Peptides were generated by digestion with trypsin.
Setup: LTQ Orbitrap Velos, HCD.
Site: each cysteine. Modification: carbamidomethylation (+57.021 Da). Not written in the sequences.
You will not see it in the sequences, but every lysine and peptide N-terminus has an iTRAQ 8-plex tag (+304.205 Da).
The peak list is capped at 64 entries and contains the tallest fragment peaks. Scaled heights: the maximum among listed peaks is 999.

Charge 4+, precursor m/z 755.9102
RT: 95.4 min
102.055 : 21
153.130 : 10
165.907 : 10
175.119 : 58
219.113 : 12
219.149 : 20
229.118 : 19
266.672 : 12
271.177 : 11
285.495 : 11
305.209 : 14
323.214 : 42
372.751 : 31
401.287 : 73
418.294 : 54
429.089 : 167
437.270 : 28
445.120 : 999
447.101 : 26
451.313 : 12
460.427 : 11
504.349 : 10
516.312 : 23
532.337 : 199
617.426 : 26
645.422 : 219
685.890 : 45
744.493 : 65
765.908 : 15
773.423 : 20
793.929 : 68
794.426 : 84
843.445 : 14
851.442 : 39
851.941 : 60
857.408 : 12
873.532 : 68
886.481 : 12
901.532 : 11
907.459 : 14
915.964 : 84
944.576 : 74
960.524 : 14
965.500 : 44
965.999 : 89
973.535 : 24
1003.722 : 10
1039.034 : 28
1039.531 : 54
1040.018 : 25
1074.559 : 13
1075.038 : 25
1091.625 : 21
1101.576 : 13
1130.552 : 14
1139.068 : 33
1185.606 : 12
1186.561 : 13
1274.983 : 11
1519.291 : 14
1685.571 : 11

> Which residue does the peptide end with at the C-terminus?
Arginine (R).

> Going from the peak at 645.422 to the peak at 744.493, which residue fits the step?
The residue mass of valine (V) is 99.068, which matches the gap of 99.071.

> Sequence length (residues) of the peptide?
The peptide is 23 residues long.

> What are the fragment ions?
645.422 b3
532.337 b2
965.999 y16++ M+1
915.964 y15++
794.426 y13++ M+1
944.576 b6
401.287 y3
793.929 y13++
873.532 b5
744.493 b4
851.941 y14++ M+1
175.119 y1
1039.531 y17++ M+1
418.294 b1
685.890 y11++
965.500 y16++
851.442 y14++
1139.068 y19++
1039.034 y17++
617.426 a3
1040.018 y17++ M+2
973.535 y8
516.312 y4
1091.625 b7
102.055 Imm-E
773.423 y6
229.118 internal-VE
1130.552 y19-NH3++
305.209 tag ion
960.524 b14++
907.459 y15-NH3++
1074.559 y18++
1101.576 y9
886.481 y7
219.113 internal-AF
271.177 y2-NH3
504.349 a2

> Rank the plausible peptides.
  LNLVEAFVEDSELRQSLQEDLLR	very high

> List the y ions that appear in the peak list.
y1, y3, y4, y6, y7, y8, y9, y11, y13, y14, y15, y16, y17, y18 and y19.

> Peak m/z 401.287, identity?
Ion y3 is the peak at m/z 401.287: the last 3 residues (LLR), charge 1+.

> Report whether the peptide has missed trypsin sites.
1, C-terminal to R14.